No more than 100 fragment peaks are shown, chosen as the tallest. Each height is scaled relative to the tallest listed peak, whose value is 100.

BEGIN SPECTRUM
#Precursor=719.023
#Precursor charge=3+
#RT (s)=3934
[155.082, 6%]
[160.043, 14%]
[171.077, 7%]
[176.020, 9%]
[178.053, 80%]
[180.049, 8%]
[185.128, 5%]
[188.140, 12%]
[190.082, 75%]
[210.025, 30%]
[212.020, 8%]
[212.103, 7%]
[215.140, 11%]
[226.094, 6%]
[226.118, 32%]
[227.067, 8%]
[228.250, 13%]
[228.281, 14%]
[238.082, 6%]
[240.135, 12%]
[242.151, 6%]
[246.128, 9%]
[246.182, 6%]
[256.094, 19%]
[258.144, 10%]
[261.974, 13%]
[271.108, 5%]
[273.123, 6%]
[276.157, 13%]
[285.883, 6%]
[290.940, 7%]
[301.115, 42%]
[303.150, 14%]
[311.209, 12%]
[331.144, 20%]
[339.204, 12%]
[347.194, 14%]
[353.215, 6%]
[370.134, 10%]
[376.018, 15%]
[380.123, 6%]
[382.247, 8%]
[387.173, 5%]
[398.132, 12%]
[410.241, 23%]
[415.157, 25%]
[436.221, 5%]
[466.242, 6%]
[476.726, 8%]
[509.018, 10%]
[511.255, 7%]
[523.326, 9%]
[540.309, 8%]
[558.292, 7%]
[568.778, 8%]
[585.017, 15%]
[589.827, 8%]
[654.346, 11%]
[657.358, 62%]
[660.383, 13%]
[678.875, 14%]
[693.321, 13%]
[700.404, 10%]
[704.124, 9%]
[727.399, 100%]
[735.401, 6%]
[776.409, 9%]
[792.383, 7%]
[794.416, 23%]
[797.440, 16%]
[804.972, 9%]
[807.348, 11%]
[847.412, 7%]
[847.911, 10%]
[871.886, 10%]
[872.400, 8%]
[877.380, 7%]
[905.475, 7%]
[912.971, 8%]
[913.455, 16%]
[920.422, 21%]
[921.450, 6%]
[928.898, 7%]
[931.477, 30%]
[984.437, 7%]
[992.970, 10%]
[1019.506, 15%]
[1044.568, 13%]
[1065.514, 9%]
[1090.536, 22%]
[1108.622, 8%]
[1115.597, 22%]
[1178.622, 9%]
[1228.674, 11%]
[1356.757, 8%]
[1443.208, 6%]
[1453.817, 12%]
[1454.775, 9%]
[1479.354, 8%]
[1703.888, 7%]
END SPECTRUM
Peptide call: [Carbamidomethyl]-IC[Carbamidomethyl]IQEGGHLAVINSNSEEK
Estimated probability: 40%
Close rivals: none of these (prob. 60%)
Precursor neutral mass: 2154.047 Da
Ion assignments: 258.144 is y2-H2O, 276.157 is y2, 303.150 is a2, 331.144 is b2, 476.726 is b8(2+), 568.778 is b10(2+), 792.383 is y15(2+), 807.348 is y7, 847.412 is y16-H2O(2+), 847.911 is y16-NH3(2+), 912.971 is y17(2+), 920.422 is y8, 992.970 is y18(2+), 1019.506 is y9, 1065.514 is b9, 1090.536 is y10

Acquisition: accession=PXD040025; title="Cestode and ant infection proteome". Origin (species): Temnothorax nylanderi. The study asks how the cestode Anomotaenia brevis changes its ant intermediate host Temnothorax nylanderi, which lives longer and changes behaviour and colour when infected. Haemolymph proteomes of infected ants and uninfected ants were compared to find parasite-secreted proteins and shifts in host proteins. The protein sample was treated with trypsin for digestion. MS/MS on Q Exactive HF, fragmentation by HCD.